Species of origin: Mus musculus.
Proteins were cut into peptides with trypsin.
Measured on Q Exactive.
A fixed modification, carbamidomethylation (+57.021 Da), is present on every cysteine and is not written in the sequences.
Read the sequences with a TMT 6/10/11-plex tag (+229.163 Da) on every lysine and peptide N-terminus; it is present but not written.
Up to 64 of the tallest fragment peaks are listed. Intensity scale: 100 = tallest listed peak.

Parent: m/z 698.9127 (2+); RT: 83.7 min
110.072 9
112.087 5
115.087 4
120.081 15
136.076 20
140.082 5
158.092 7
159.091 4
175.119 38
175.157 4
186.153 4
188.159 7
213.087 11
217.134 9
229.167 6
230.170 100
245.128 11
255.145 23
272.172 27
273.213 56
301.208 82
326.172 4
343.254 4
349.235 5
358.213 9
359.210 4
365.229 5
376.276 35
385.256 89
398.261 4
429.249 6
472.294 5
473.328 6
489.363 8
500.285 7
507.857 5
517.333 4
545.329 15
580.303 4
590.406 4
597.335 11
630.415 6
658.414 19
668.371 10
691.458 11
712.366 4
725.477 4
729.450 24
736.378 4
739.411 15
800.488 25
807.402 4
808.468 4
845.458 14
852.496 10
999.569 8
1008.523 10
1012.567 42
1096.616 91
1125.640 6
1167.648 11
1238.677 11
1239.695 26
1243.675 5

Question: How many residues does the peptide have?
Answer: Residue count: 11.

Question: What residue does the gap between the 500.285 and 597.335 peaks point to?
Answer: The spacing comes out at 97.050. That corresponds to proline (P), residue mass 97.053.

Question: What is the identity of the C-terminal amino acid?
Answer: Arginine, i.e. R.

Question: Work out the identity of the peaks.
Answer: 230.17 is cleaved tag, 1096.62 is y10+, 385.26 is y3+, 301.21 is b1+, 273.21 is a1+, 1012.57 is b8+, 175.12 is y1+, 272.17 is y2+, 800.49 is b6+, 729.45 is b5+, 255.15 is y2-NH3+, 658.41 is b4+, 545.33 is b3+, 120.08 is immonium F, 739.41 is y7+, 213.09 is int(PD), 245.13 is int(PF), 597.34 is y5+, 668.37 is y6+, 852.50 is y8+, 358.21 is int(PFL), 217.13 is int(PF-CO), 999.57 is y9+, 500.29 is y4+, 158.09 is y1-NH3+, 630.42 is a4+, 429.25 is int(PFLA), 112.09 is immonium R-NH3, 326.17 is int(PDI), 398.26 is b2+, 517.33 is a3+

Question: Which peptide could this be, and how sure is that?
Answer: APFLAAPDIPR (prob. 0.99)